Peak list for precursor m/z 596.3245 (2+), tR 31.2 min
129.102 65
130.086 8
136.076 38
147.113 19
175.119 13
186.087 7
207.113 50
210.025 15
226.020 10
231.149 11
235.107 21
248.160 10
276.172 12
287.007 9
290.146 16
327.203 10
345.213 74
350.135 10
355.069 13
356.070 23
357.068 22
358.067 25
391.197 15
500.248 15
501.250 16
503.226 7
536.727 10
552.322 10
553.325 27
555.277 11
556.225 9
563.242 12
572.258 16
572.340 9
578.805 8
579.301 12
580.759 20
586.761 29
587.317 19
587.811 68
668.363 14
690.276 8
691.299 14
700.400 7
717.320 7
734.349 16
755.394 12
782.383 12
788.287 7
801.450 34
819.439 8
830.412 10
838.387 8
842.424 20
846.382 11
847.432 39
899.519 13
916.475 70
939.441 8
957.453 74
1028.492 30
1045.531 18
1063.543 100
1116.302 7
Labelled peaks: 147.113 -> y1; 248.160 -> y2; 345.213 -> y3; 572.340 -> y5; 700.400 -> y6; 801.450 -> y7; 916.475 -> y8; 1063.543 -> y9; 276.172 -> b2; 391.197 -> b3; 734.349 -> b6; 847.432 -> b7; 1045.531 -> b9; 129.102 -> y1-H2O; 130.086 -> y1-NH3; 327.203 -> y3-H2O; 717.320 -> b6-NH3; 830.412 -> b7-NH3; 819.439 -> a7; 587.317 -> parent-H2O^2+; 587.811 -> parent-NH3^2+
Candidate: KFDTQNLPTK
Match confidence: high, 99%
Modifications: none
Calculated monoisotopic mass: 1190.6295 Da
Precursor error: +4.1 ppm
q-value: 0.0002
Protein match: Acetate--CoA ligase (acs, A0A916NZ73)
Protein positions: 7-16
Neutral mass: 1190.634 Da
Residues whose order the peaks leave open: none
Looks chimeric with: YADSSISYASK [z=2] - 235.107 -> b2; 350.135 -> b3; 555.277 -> y5; 668.363 -> y6; 755.394 -> y7; 842.424 -> y8; 957.453 -> y9; 1028.492 -> y10

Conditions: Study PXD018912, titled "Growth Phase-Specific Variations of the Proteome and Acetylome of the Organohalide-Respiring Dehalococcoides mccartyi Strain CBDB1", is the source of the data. Taxonomy: Dehalococcoides mccartyi CBDB1. The study examines how the proteome and the lysine acetylome of the organohalide-respiring bacterium Dehalococcoides mccartyi strain CBDB1 change across growth phases when it grows on 1,2,3-trichlorobenzene. Triplicate cultures were harvested in exponential and stationary phase. A second experiment also covered the inoculum and a control culture without electron acceptor, alongside transcript quantification of reductive dehalogenase genes. Experimental condition: strain: CBDB1; material: cells; medium: carbonate-buffered synthetic medium with acetate, hydrogen and 1,2,3-trichlorobenzene. The proteins underwent trypsin digestion.